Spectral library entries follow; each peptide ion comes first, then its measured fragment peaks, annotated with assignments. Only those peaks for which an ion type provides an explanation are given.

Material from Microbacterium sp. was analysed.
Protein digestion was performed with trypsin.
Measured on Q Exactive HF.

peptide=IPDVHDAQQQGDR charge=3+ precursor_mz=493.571
110.07:77 immonium H
175.12:93 y1
347.17:49 y3
449.22:26 int. PDVH
475.23:63 y4
527.74:32 y9++
564.24:23 int. PDVHD
586.26:23 y5-NH3
603.28:30 y5
683.31:25 y12++
683.81:27 y12++ isotope
731.35:18 y6
802.38:53 y7
858.42:25 b8-H2O
917.40:100 y8
1054.47:25 y9
Assignment confidence: almost certain

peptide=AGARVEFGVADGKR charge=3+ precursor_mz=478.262
120.08:67 immonium F
175.12:69 y1
360.24:71 y3
394.71:8 b8++
475.26:33 y4
528.26:11 b11-H2O++
546.30:77 y5
584.32:53 b6
684.38:70 y7-H2O
702.39:9 y7
788.40:100 b8
887.47:13 b9
Assignment confidence: almost certain

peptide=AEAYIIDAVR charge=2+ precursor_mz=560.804
86.10:29 immonium L/I
136.08:31 immonium Y
173.09:65 a2
175.12:25 y1
201.09:100 b2
272.12:57 b3
573.34:59 y5
686.43:30 y6
849.48:35 y7
920.52:28 y8
Assignment confidence: almost certain

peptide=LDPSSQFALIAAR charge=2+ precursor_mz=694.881
175.12:20 y1
185.09:33 int. PS
201.12:25 a2
246.16:17 y2
317.19:23 y3
400.18:21 int. PSSQ
543.36:31 y5
580.83:22 y11++
614.40:70 y6
761.47:100 y7
889.53:28 y8
976.55:73 y9
1063.59:74 y10
1160.65:52 y11
Assignment confidence: almost certain